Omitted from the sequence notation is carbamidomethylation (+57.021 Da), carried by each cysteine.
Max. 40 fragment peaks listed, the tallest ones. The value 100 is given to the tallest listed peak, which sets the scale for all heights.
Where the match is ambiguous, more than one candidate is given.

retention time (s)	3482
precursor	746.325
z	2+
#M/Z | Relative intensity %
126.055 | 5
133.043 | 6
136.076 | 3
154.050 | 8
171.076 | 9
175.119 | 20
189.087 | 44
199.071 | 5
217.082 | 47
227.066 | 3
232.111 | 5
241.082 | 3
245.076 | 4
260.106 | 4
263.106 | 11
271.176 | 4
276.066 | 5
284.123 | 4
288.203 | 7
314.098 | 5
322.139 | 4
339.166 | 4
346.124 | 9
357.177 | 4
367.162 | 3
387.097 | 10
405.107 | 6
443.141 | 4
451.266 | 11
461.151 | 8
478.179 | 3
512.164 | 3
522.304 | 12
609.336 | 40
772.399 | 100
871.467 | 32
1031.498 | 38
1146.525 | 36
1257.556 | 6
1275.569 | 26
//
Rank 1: SEEDCVYSAYIR [99%]
Molecular formula: C63H94N16O24S; Theoretical neutral mass: 1490.6348 Da; Matched intensity: 89%; Bonds covered: 10 of 11; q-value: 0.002; Protein: PLAT domain-containing protein (LOC101262805, A0A3Q7G505); Position in protein: 31-42; Taxon: Solanum lycopersicum; Termini: one end was not made by the enzyme; Residues whose order the peaks leave open: S1-E2
Marked peaks: 772.399 (y6+), 217.082 (b2+), 189.087 (a2+), 609.336 (y5+), 1031.498 (y8+), 1146.525 (y9+), 871.467 (y7+), 1275.569 (y10+), 175.119 (y1+), 522.304 (y4+), 451.266 (y3+), 387.097 (int(EDC-H2O)), 346.124 (b3+), 461.151 (b4+), 288.203 (y2+), 1257.556 (y10-H2O+), 405.107 (int(EDC)), 133.043 (imm(C(cam))), 199.071 (b2-H2O+), 276.066 (int(DC)), 232.111 (int(CV-CO)), 443.141 (b4-H2O+), 245.076 (int(ED)), 322.139 (int(YSA)), 271.176 (y2-NH3+), 260.106 (int(CV)), 227.066 (int(ED-H2O)), 136.076 (imm(Y))

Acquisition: In terms of species, the sample is from Solanum lycopersicum. The sample: strain: Micro-Tom; material: stamens from 10 mm floral buds. Digestion enzyme: trypsin. The measurements were made on Q Exactive.